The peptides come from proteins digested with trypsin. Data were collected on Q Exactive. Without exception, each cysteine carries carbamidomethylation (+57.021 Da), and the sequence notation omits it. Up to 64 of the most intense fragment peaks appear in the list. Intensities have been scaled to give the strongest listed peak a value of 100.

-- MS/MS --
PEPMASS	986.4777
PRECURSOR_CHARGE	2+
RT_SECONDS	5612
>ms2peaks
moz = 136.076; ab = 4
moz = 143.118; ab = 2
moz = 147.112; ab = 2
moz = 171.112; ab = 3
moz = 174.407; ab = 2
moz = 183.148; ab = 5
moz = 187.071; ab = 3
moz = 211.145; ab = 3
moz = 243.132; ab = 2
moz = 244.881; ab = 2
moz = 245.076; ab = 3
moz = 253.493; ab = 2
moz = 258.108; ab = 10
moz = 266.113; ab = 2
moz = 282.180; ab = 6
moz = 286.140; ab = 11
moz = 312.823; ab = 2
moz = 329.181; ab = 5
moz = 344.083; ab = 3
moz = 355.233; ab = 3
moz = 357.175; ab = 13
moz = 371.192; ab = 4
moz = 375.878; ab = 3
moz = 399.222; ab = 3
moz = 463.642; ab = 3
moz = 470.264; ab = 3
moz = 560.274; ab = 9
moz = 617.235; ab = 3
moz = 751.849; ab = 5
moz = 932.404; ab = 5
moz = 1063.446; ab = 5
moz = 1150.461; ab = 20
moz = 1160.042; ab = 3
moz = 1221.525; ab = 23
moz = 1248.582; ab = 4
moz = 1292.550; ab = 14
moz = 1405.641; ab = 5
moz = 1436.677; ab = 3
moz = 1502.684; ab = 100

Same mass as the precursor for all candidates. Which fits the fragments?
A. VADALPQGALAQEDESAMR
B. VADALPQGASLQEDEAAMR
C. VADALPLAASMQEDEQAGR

It's C: VADALPLAASMQEDEQAGR.

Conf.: 0.99
Peak identities: 1502.684 y14, 1221.525 y11, 1150.461 y10, 1292.550 y12, 357.175 b4, 286.140 b3, 258.108 int QE, 560.274 y5, 282.180 int ALP, 329.181 a4, 1063.446 y9, 932.404 y8, 183.148 int LP-CO, 1405.641 y13, 751.849 y14(2+), 371.192 int ADAL, 470.264 b5, 171.112 b2, 211.145 int LP, 245.076 int ED, 187.071 int AD, 143.118 a2